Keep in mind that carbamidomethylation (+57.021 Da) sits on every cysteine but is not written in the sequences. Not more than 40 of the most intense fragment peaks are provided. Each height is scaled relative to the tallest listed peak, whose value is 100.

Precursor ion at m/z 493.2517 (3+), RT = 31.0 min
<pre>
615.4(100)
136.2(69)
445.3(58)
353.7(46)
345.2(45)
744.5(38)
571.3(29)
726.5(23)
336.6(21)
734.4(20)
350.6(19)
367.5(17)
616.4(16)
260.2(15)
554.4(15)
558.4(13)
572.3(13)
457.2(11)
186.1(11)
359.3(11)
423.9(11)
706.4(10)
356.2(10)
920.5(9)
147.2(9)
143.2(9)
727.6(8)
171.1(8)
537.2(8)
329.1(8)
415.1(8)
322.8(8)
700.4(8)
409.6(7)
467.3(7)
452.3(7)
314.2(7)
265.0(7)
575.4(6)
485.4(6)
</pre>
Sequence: GDRQNYEGLGQIK (99%)
Modified residues: none; Elemental formula: C62H100N20O22; Calculated mass: 1476.7321 Da; Precursor error: +0.8 ppm
Annotation: 136.2: Imm-Y | 147.2: y1 | 260.2: y2 | 329.1: b3 | 367.5: b6++ | 445.3: y4 | 457.2: b4 | 554.4: b5-NH3 | 558.4: y5 | 571.3: b5 | 572.3: b5 isotope | 575.4: y10++ | 615.4: y6 | 616.4: y6 isotope | 734.4: b6 | 744.5: y7 | 920.5: b8

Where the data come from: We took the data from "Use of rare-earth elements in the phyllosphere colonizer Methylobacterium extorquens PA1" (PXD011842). Sample organism: Methylorubrum extorquens PA1. Peptides were produced with trypsin as the protease. MS/MS on Orbitrap Fusion, fragmentation by HCD. Fragments were measured at unit resolution, so match them within 0.5 m/z.